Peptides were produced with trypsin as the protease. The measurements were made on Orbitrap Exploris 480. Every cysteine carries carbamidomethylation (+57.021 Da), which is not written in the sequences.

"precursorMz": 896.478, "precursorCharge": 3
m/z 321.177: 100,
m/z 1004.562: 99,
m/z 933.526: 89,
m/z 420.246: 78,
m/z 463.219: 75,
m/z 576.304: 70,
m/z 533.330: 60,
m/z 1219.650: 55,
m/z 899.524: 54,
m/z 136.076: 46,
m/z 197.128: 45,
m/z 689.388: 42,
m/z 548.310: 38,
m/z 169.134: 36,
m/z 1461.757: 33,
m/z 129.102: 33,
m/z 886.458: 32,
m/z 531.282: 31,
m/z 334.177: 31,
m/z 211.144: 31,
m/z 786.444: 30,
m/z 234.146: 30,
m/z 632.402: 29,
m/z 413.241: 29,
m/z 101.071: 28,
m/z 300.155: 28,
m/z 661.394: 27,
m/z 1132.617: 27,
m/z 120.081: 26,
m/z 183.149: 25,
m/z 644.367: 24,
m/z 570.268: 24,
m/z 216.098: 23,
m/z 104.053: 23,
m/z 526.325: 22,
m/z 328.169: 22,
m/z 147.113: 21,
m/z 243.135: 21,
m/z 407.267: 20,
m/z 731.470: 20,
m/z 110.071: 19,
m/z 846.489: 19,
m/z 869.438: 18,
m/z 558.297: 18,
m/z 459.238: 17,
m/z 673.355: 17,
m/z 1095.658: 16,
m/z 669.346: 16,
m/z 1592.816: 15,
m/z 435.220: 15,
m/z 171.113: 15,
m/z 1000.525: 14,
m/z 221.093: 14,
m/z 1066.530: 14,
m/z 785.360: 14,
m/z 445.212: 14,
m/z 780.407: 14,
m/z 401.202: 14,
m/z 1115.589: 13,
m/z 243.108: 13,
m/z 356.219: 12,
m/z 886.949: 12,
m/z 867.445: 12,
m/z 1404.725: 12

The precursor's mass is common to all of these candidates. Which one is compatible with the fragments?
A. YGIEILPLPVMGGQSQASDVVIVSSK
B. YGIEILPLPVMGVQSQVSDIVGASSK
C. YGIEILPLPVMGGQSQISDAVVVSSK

Best fit: A
b and y ions with a match: 23 for A, 16 for B and 18 for C.

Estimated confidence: 0.99
Interpreted peaks: {"y3": 321.177, "y10": 1004.562, "y9": 933.526, "y4": 420.246, "b4": 463.219, "b5": 576.304, "y5": 533.330, "y12": 1219.650, "b8": 899.524, "Y immonium": 136.076, "internal PV": 197.128, "b6": 689.388, "a5": 548.310, "internal PV-CO": 169.134, "y15": 1461.757, "y1-H2O": 129.102, "y18-NH3++": 886.458, "b3": 334.177, "internal LP": 211.144, "b7": 786.444, "y2": 234.146, "y6": 632.402, "internal GIEI": 413.241, "Q immonium": 101.071, "internal GIE": 300.155, "a6": 661.394, "y11": 1132.617, "internal LP-CO": 183.149, "internal PVMGGQ": 570.268, "internal QS": 216.098, "M immonium": 104.053, "internal PVM": 328.169, "y1": 147.113, "internal IE": 243.135, "internal PLPV": 407.267, "y7": 731.470, "y8": 846.489, "b5-H2O": 558.297, "b10": 1095.658, "y16": 1592.816, "internal GI": 171.113, "b2": 221.093, "b4-H2O": 445.212, "internal SDVV": 401.202, "y11-NH3": 1115.589, "internal GGQ": 243.108, "internal IEI": 356.219, "y14": 1404.725}